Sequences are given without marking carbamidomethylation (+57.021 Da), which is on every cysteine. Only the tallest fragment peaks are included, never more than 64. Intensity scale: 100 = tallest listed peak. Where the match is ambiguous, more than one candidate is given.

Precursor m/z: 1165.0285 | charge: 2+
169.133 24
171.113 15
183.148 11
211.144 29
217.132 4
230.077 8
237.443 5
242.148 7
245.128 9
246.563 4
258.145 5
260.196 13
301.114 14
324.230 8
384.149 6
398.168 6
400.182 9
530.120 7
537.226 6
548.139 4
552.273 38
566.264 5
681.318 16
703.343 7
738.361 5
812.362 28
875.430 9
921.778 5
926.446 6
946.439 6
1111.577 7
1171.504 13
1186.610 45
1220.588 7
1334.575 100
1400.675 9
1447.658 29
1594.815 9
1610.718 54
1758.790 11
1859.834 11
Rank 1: AVNDATFYIYMDIMENYQK (high, 99%)
Theoretical neutral mass: 2328.0443 Da
Intensity explained: 54%
Backbone bonds with an ion: 9 of 18
From protein: Uncharacterized protein (NVIE_004270, A0A060HN22)
Location: 104-122
Matched peaks: y4 552.273, y5 +E 681.318, y6 +M 812.362, y9 +MDI 1171.504, y10 +Y 1334.575, y11 +I 1447.658, y12 +Y 1610.718, b2 +AV 171.113, b4 +ND 400.182, y2-17 258.145, int ND 230.077, int NDA 301.114

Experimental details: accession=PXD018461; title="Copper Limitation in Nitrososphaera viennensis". The origin of the sample is Nitrososphaera viennensis EN76. Experimental condition: strain: EN76; material: cells; treatment: copper limitation (TETA chelator); time: 13 days; extract: TRIzol protein extract. Proteins were proteolysed with trypsin. Mass spectrometer: Q Exactive Plus. The peak lists were processed by MaxQuant, which moves fragments of known charge to their 1+ m/z.